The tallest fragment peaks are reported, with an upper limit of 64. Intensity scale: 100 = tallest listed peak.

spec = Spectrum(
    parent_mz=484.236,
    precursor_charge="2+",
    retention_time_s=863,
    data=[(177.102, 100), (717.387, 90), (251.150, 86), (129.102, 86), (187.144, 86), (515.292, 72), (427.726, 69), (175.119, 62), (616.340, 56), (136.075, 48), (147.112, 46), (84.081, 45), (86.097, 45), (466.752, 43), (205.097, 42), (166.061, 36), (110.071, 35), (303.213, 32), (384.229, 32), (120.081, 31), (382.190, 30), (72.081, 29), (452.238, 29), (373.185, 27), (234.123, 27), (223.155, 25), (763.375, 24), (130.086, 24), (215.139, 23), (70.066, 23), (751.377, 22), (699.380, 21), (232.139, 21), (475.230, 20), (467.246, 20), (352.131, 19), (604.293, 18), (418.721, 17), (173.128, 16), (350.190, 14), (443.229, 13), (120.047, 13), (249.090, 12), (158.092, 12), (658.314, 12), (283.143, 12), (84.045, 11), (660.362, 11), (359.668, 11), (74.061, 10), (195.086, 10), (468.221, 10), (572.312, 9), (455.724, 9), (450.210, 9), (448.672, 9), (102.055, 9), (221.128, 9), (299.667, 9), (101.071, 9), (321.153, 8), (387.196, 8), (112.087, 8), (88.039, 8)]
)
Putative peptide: GFM[Oxidation]TPDRK, secure, 99%
Modified residues: oxidation on M3
Monoisotopic mass: 966.4593 Da
Intensity explained: 43%
Stretches of unproven order: P5-D6
Assigned peaks:
* 147.112 = y1 +K
* 303.213 = y2 +R
* 515.292 = y4 +PD
* 616.340 = y5 +T
* 763.375 = y6 +M[Oxidation]
* 382.190 = y6++
* 455.724 = y7++ +F
* 205.097 = b2 +GF
* 352.131 = b3 +M[Oxidation]
* 129.102 = y1-H2O
* 130.086 = y1-NH3
* 299.667 = y5-H2O++
* 699.380 = y6-CH4SO
* 350.190 = y6-CH4SO++
* 373.185 = y6-H2O++
* 177.102 = a2
* 452.238 = precursor-CH4SO++
* 475.230 = precursor-H2O++
* 70.066 = imm P
* 74.061 = imm T
* 84.081 = imm K-NH3
* 88.039 = imm D
* 112.087 = imm R-NH3
* 120.081 = imm F

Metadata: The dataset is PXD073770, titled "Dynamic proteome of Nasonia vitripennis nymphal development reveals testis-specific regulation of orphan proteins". Sample organism: Nasonia vitripennis. Proteolysis was carried out with trypsin. Instrument of acquisition: Q Exactive HF.